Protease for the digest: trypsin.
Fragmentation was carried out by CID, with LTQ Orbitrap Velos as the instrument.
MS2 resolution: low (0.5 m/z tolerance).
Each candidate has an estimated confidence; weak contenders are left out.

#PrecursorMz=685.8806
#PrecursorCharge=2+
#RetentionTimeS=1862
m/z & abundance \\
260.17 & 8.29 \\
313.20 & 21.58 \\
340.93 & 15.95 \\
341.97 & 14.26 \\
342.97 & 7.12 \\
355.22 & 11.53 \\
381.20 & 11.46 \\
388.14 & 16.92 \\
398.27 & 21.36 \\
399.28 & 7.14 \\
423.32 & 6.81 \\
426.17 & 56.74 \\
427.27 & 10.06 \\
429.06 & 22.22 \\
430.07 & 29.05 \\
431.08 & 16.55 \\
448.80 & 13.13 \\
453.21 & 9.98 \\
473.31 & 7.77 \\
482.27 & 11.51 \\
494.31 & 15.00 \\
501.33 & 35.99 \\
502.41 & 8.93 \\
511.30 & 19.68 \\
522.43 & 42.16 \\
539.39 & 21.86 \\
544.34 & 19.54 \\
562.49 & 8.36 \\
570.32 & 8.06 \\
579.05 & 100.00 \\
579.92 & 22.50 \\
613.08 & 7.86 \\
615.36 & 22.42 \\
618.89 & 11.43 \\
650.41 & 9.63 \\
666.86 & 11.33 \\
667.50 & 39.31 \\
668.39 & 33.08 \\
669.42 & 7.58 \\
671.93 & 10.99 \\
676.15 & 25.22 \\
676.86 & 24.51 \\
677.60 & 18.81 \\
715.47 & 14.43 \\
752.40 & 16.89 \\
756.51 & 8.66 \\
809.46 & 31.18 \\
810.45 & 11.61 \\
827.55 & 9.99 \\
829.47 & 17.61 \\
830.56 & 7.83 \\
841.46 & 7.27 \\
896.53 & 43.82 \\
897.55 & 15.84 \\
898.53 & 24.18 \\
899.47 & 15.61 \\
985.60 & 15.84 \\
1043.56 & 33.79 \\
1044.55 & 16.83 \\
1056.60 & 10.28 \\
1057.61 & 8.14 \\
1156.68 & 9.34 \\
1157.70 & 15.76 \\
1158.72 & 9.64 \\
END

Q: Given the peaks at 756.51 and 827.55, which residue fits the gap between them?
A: Here the gap is 71.04, a match for alanine (A) with its residue mass of 71.04.

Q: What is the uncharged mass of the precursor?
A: Neutral mass: 1369.747 Da; formula: (m/z − 1.00728) × 2.

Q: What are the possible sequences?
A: TLIFSGHAAQAVR
Confidence: very strong, 99%

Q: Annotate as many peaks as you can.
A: 579.05 = y11^2 | 896.53 = y9 | 522.43 = y10^2 | 1043.56 = y10 | 809.46 = y8 | 676.86 = parent-H2O^2 | 898.53 = b9 | 615.36 = y6 | 544.34 = y5 or b5-H2O | 752.40 = y7 | 1044.55 = y10 13C | 897.55 = y9 13C | 899.47 = b9 13C | 448.80 = y9^2 | 810.45 = y8 13C | 827.55 = b8 | 1156.68 = y11 | 756.51 = b7 | 562.49 = b5 | 473.31 = y4

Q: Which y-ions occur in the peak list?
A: y4, y6, y7, y8, y9, y10 and y11.

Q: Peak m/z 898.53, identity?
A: At m/z 898.53: b9, corresponding to the first 9 residues (TLIFSGHAA), charge 1+.

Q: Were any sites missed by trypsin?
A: None were missed.

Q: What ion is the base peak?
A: The peak at m/z 579.05 is y11^2: the last 11 residues (IFSGHAAQAVR), charge 2+.